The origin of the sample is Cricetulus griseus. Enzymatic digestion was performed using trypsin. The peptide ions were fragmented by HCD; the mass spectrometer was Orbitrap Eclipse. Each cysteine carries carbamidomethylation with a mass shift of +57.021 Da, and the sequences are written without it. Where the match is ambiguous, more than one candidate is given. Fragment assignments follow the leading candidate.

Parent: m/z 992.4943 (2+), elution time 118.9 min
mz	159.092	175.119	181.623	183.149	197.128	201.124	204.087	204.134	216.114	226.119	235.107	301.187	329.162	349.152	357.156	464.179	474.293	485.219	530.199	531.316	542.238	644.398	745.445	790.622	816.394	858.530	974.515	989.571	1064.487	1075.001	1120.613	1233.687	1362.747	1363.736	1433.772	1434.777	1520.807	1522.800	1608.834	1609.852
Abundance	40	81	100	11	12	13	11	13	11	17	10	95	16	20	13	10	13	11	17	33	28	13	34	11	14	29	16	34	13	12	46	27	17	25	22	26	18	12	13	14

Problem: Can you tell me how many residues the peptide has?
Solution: Residues: 19.

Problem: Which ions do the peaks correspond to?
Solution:
| m/z | ion |
|---|---|
| 474.293 | y4 |
| 531.316 | y5 |
| 644.398 | y6 |
| 745.445 | y7 |
| 858.530 | y8 |
| 989.571 | y9 |
| 1120.613 | y10 |
| 1233.687 | y11 |
| 1362.747 | y12 |
| 1433.772 | y13 |
| 1520.807 | y14 |
| 464.179 | b5 |
| 1434.777 | y13 isotope |

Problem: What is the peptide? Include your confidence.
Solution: GGDFSSAELMMLTIGDVIK
Match probability: 0.99
Next best: n/a

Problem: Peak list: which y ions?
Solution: y4, y5, y6, y7, y8, y9, y10, y11, y12, y13 and y14.

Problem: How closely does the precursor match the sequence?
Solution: The m/z should be 992.4919 in theory, so the error is +2.4 ppm.

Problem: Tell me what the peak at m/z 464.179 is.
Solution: m/z 464.179 is due to b5, that is, the first 5 residues (GGDFS), charge 1+.